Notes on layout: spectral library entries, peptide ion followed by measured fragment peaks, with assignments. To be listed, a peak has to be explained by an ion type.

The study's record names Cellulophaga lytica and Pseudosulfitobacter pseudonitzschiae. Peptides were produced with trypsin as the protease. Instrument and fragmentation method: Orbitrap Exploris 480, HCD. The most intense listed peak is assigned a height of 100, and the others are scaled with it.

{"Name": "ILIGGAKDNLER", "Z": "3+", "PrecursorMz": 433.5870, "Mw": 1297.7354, "peaks": {"102.055": [1, "imm. E"], "143.117": [1, "int IG-28"], "158.093": [2, "y1-17"], "171.113": [3, "int IG"], "175.119": [12, "y1"], "186.087": [1, "int GGA"], "199.181": [46, "a2"], "200.140": [2, "int AK"], "227.175": [19, "b2"], "228.135": [4, "int NL"], "287.135": [1, "y2-17"], "299.171": [2, "int IGGA"], "304.161": [2, "y2"], "379.194": [2, "y6-17^2"], "387.709": [10, "y6^2"], "417.244": [1, "y3"], "423.227": [6, "y7^2"], "429.208": [2, "int AKDN"], "451.739": [17, "y8^2"], "471.245": [2, "y9-18^2"], "480.249": [100, "y9^2"], "527.788": [2, "y10-18^2"], "528.283": [3, "y10-17^2"], "531.289": [11, "y4"], "536.791": [80, "y10^2"], "593.334": [24, "y11^2"], "646.315": [26, "y5"], "774.409": [12, "y6"], "845.445": [4, "y7"], "902.474": [6, "y8"], "942.464": [2, "y9-17"], "959.491": [25, "y9"]}}
Confidence in the match: near certain

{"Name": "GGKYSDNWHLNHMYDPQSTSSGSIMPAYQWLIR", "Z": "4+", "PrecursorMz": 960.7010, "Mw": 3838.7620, "peaks": {"104.053": [7, "imm. M"], "136.076": [5, "imm. Y"], "141.102": [3, "int PA-28"], "169.097": [4, "int PA"], "175.119": [6, "y1"], "226.118": [2, "b3-17"], "288.202": [3, "y2"], "401.289": [2, "y3"], "523.793": [33, "y8^2"], "587.368": [6, "y4"], "589.314": [10, "y9^2"], "608.269": [3, "b6"], "681.962": [6, "b17^3"], "705.308": [8, "b12^2"], "710.972": [3, "b18^3"], "711.306": [5, "b18^3 isotope"], "715.437": [5, "y5"], "850.696": [4, "b23^3"], "852.372": [4, "b14^2"], "878.493": [12, "y6"], "888.388": [3, "b24^3"], "909.891": [18, "b15^2"], "949.528": [8, "y7"], "964.422": [2, "b26^3"], "1022.446": [12, "b17^2"], "1046.579": [100, "y8"], "1056.939": [3, "b18-18^2"], "1065.959": [5, "b18^2"], "1107.489": [3, "b19-18^2"], "1107.964": [4, "b19-17^2"], "1116.473": [5, "b19^2"], "1151.491": [3, "b20-17^2"], "1177.619": [25, "y9"], "1232.033": [3, "b22^2"], "1266.537": [18, "b23-18^2"], "1275.545": [11, "b23^2"], "1290.678": [7, "y10"], "1323.069": [3, "b24-18^2"], "1323.581": [6, "b24-17^2"], "1332.066": [7, "b24^2"], "1332.598": [10, "y23-18^2"], "1397.595": [6, "b25^2"], "1818.743": [3, "b15"]}}
Confidence in the match: near certain

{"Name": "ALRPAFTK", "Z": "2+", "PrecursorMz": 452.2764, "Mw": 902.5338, "peaks": {"101.107": [6, "imm. K"], "112.087": [4, "imm. R-17"], "120.081": [41, "imm. F"], "129.102": [92, "y1-18"], "130.086": [47, "y1-17"], "147.113": [78, "y1"], "157.134": [15, "a2"], "185.129": [5, "b2"], "230.151": [10, "y2-18"], "248.161": [31, "y2"], "341.230": [26, "b3"], "379.222": [7, "b7^2"], "395.231": [4, "y3"], "443.274": [24, "precursor-18^2"], "443.766": [8, "precursor-17^2"], "481.325": [7, "a5"], "509.321": [41, "b5"], "563.314": [13, "y5"], "628.391": [46, "a6"], "656.389": [100, "b6"], "702.396": [8, "y6-17"], "719.422": [8, "y6"], "729.442": [39, "a7"], "739.421": [31, "b7-18"], "757.436": [52, "b7"]}}
Confidence in the match: very likely

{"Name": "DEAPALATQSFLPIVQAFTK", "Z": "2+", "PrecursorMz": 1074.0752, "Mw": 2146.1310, "peaks": {"129.103": [5, "y1-18"], "141.102": [4, "int AP-28"], "147.113": [3, "y1"], "169.097": [19, "int AP"], "240.136": [8, "int APA"], "245.077": [12, "b2"], "248.162": [6, "y2"], "282.182": [24, "int PAL"], "316.114": [17, "b3"], "353.218": [19, "int APAL"], "395.226": [10, "y3"], "413.161": [9, "b4"], "438.271": [5, "int PIVQ"], "454.265": [6, "int PALAT"], "466.195": [3, "b5-18"], "466.267": [17, "y4"], "484.204": [24, "b5"], "569.293": [10, "a6"], "577.299": [6, "y5-17"], "579.278": [6, "b6-18"], "582.324": [9, "int PALATQ"], "594.327": [22, "y5"], "597.288": [27, "b6"], "650.318": [3, "b7-18"], "668.324": [21, "b7"], "693.393": [20, "y6"], "751.365": [6, "b8-18"], "766.922": [3, "y14-18^2"], "769.377": [6, "b8"], "806.480": [4, "y7"], "879.423": [4, "b9-18"], "886.513": [3, "y8-17"], "897.437": [4, "b9"], "903.531": [100, "y8"], "907.519": [15, "y17-18^2"], "908.005": [12, "y17-17^2"], "916.524": [27, "y17^2"], "1016.618": [33, "y9"], "1065.553": [5, "precursor-17^2"], "1163.683": [29, "y10"], "1244.609": [6, "b12"], "1250.716": [46, "y11"], "1361.732": [12, "y12-17"], "1378.776": [23, "y12"], "1479.826": [48, "y13"], "1532.849": [4, "y14-18"], "1533.825": [5, "y14-17"], "1550.858": [37, "y14"], "1663.928": [5, "y15"], "1734.999": [3, "y16"]}}
Confidence in the match: near certain

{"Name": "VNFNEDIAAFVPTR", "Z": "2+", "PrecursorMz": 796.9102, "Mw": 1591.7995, "peaks": {"102.055": [4, "imm. E"], "120.081": [32, "imm. F"], "175.119": [11, "y1"], "185.128": [4, "int IA"], "186.124": [9, "a2"], "197.092": [10, "b2-17"], "214.119": [56, "b2"], "234.124": [9, "int NF-28"], "244.094": [6, "int NE"], "262.118": [18, "int NF"], "356.195": [10, "y3-17"], "361.186": [10, "b3"], "373.219": [95, "y3"], "391.164": [5, "int FNE"], "458.201": [8, "b4-17"], "472.207": [4, "int NEDI"], "472.287": [33, "y4"], "475.231": [4, "b4"], "506.188": [13, "int FNED"], "587.249": [7, "b5-17"], "604.272": [6, "b5"], "608.310": [3, "y11-17^2"], "619.359": [30, "y5"], "690.396": [50, "y6"], "702.270": [10, "b6-17"], "719.308": [7, "b6"], "761.432": [100, "y7"], "815.367": [5, "b7-17"], "874.517": [36, "y8"], "989.544": [56, "y9"], "1118.580": [32, "y10"], "1215.600": [6, "y11-17"], "1232.630": [43, "y11"], "1362.660": [4, "y12-17"], "1379.699": [24, "y12"], "1380.693": [24, "y12 isotope"]}}
Confidence in the match: near certain